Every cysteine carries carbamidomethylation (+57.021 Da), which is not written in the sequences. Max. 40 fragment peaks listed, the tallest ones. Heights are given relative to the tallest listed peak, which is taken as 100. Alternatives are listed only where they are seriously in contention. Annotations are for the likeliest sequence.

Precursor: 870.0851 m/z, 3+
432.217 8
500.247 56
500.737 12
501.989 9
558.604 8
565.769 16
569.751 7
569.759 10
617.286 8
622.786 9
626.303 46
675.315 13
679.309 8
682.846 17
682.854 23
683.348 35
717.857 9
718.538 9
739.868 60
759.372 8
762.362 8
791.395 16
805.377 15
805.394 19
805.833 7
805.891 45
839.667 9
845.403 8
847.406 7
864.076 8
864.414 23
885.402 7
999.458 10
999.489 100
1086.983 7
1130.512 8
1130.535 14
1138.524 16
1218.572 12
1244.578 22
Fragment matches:
y3	432.217
y5	675.315
y8	999.489
y8(2+)	500.247
y9	1130.535
y9(2+)	565.769
y10	1244.578
y10(2+)	622.786
b9	1138.524
b9(2+)	569.759
b10(2+)	626.303
b11(2+)	682.846
b12(2+)	739.868
b13(2+)	805.394
y7-NH3	885.402
y13-H2O(2+)	791.395
b14-NH3(2+)	845.403
parent-H2O(3+)	864.076
parent-NH3(3+)	864.414
Peptide matches:
1. KEQQNAFYEILNMPNLNEEQR - 90%
Chemical formula: C112H174N32O38S | Theoretical neutral mass: 2607.2388 Da | Precursor mass error: -2.0 ppm | Bond coverage: 7 of 20 | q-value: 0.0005 | Protein: Immunoglobulin G-binding protein A (spa, P38507) | Location: 160-180 | Species: Staphylococcus aureus

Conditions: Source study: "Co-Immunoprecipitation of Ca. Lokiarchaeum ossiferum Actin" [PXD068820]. The material is from Candidatus Lokiarchaeum ossiferum. Recorded for this sample: material: formaldehyde-crosslinked cell lysate; treatment: anti-Lokiactin antibody pull-down; extract: immunoprecipitation, on-bead digest. The proteins underwent trypsin digestion. Which instrument? timsTOF HT.